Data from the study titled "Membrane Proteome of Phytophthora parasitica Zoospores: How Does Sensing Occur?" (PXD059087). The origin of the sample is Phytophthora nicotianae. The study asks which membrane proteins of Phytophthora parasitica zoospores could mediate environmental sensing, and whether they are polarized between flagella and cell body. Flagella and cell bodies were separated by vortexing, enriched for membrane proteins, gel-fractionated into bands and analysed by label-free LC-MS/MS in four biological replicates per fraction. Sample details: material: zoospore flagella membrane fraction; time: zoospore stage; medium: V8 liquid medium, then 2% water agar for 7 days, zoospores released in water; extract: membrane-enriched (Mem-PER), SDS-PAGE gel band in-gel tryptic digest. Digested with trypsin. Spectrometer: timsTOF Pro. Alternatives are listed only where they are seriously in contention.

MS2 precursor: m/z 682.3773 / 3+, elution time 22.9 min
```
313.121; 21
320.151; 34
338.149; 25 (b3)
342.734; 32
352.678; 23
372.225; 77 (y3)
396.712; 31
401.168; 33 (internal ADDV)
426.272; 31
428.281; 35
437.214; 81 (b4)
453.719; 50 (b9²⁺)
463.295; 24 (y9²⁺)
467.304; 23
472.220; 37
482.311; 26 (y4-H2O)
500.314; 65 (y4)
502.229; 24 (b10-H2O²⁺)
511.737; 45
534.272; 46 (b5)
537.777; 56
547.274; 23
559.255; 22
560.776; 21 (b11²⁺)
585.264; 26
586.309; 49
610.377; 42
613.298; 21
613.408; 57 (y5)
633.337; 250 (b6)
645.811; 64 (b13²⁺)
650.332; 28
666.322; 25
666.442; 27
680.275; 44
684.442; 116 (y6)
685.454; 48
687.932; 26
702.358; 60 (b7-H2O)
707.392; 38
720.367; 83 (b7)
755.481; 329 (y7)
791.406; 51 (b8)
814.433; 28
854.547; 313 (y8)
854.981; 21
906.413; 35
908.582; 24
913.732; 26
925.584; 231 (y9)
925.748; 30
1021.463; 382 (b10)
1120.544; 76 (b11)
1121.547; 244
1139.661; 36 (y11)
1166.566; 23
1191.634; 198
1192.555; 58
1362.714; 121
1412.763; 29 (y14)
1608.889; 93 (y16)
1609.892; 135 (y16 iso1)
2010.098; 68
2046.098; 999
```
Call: HAEVPVSADDVAVAAIKPQK [confident]
Mods: none; Calculated monoisotopic mass: 2044.0953 Da; Error: +7.2 ppm; Share of listed intensity explained: 51%; Cleavages seen: 15 of 19; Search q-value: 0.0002; Protein: Uncharacterized protein (AM587_10017260, W2L534); Measured neutral mass: 2044.110 Da; Cleavage: one end was not made by the enzyme